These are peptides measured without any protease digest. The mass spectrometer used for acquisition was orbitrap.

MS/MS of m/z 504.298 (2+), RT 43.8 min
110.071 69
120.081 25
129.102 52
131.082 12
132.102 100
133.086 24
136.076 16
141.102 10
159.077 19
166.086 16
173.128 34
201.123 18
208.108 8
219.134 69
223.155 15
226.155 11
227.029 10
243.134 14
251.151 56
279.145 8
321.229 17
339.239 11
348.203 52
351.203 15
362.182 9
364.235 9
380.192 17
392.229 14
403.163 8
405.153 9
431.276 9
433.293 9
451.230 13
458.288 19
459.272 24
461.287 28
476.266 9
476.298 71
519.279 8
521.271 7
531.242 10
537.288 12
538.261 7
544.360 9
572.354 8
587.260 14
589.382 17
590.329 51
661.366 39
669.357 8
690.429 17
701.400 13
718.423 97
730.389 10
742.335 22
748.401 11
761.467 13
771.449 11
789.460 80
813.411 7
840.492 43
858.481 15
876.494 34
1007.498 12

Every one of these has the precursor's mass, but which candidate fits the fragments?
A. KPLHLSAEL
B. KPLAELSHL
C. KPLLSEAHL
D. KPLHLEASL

Chosen: D (KPLHLEASL). Matched b and y ion counts: 7 for A, 5 for B, 5 for C and 10 for D.

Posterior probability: 0.99
Matched peaks: {"y1": 132.10, "y2": 219.13, "y6": 669.36, "b2": 226.16, "b3": 339.24, "b4": 476.30, "b5": 589.38, "b6": 718.42, "b7": 789.46, "b8": 876.49, "y2-H2O": 201.12, "b3-H2O": 321.23, "b4-H2O": 458.29, "b4-NH3": 459.27, "b5-NH3": 572.35, "b6-NH3": 701.40, "b6-NH3++": 351.20, "b7-H2O": 771.45, "b8-H2O": 858.48, "a6": 690.43, "a7": 761.47, "internal AS-CO": 131.08, "internal AS": 159.08, "internal LH-CO": 223.16, "internal LE": 243.13, "internal LH": 251.15, "internal PLH": 348.20, "internal HLE-H2O": 362.18, "internal LHL": 364.24, "internal HLE": 380.19, "internal HLEA": 451.23, "internal PLHL": 461.29, "internal PLHLE": 590.33, "internal PLHLEA": 661.37, "Imm-H": 110.07}